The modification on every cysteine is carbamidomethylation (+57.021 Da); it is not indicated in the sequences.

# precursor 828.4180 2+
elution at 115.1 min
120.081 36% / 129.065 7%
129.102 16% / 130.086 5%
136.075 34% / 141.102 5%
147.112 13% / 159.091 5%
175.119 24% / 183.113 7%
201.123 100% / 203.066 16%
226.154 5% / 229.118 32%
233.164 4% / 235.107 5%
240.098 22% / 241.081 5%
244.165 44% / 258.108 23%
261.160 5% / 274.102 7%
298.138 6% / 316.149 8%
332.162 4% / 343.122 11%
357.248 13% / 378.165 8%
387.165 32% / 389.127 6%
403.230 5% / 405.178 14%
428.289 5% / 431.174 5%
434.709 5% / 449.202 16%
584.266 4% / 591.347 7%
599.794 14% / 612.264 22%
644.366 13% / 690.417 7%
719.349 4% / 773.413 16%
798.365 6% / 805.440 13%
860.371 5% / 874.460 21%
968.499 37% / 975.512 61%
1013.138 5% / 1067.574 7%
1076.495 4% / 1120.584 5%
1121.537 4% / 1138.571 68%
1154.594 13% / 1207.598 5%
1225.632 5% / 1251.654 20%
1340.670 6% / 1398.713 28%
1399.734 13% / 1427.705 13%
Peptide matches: {"EQFLYTTEQLLDR": "99%"}
Formula: C74H114N18O25; Bonds covered: 9 of 12; Source protein: AFG3 (MEDL_41288, A0A8S3TA38); Residues whose order the peaks leave open: E1-Q2, Q9-L10, L11-D12
Identified fragments: 120.081 immonium F; 136.075 immonium Y; 175.119 y1; 201.123 int LD-CO; 229.118 int LD; 233.164 int FL-CO; 240.098 b2-H2O; 241.081 b2-NH3; 258.108 b2; 261.160 int FL; 387.165 b3-H2O; 403.230 y3; 405.178 b3; 644.366 y5; 773.413 y6; 874.460 y7; 975.512 y8; 1121.537 y9-NH3; 1138.571 y9; 1251.654 y10; 1398.713 y11

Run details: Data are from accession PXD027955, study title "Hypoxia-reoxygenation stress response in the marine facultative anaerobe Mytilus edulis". The sample analysed here came from Mytilus edulis. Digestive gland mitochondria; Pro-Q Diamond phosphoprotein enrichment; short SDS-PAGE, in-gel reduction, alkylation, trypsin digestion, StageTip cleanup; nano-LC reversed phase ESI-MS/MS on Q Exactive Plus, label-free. Experimental condition: material: digestive gland mitochondria; extract: phosphoprotein enrichment; treatment: hypoxia-reoxygenation (10 min anoxia, 15 min reoxygenation). The enzyme used for digestion was trypsin.